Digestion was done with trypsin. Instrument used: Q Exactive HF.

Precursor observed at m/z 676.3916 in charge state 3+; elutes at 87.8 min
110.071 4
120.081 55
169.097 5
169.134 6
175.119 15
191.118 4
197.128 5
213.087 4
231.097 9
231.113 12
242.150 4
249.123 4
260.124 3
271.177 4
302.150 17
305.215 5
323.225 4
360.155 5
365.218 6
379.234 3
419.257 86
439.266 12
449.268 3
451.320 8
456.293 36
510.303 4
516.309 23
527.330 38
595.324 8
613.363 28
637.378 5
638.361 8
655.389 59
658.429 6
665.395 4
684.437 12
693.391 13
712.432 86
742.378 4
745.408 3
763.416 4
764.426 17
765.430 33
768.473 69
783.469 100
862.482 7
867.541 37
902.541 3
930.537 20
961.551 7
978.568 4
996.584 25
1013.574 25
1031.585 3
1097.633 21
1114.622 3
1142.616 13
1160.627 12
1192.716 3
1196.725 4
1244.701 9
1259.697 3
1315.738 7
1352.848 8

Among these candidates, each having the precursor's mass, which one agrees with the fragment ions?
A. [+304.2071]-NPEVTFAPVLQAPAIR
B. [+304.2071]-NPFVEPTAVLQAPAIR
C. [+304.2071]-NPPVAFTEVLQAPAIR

The peptide is [+304.2071]-NPPVAFTEVLQAPAIR (C).

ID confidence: 99%
Peak labels: [(783.469, "b5"), (712.432, "b4"), (419.257, "b1"), (768.473, "y7"), (655.389, "y6"), (120.081, "immonium F"), (527.330, "y5"), (867.541, "y8"), (456.293, "y4"), (613.363, "b3"), (1013.574, "b7-H2O"), (996.584, "y9"), (516.309, "b2"), (1097.633, "y10"), (930.537, "b6"), (175.119, "y1"), (1142.616, "b8-H2O"), (231.113, "int FT-H2O"), (439.266, "y4-NH3"), (684.437, "a4"), (1160.627, "b8"), (1244.701, "y11"), (231.097, "int TE"), (638.361, "y6-NH3"), (1315.738, "y12"), (365.218, "int PPVA"), (169.134, "int PV-CO"), (169.097, "int AP"), (197.128, "int PV"), (305.215, "intact tag"), (242.150, "int LQ"), (213.087, "int TE-H2O"), (249.123, "int FT"), (978.568, "y9-H2O"), (271.177, "y2-NH3"), (510.303, "y5-NH3"), (902.541, "a6"), (1031.585, "b7"), (1259.697, "b9")]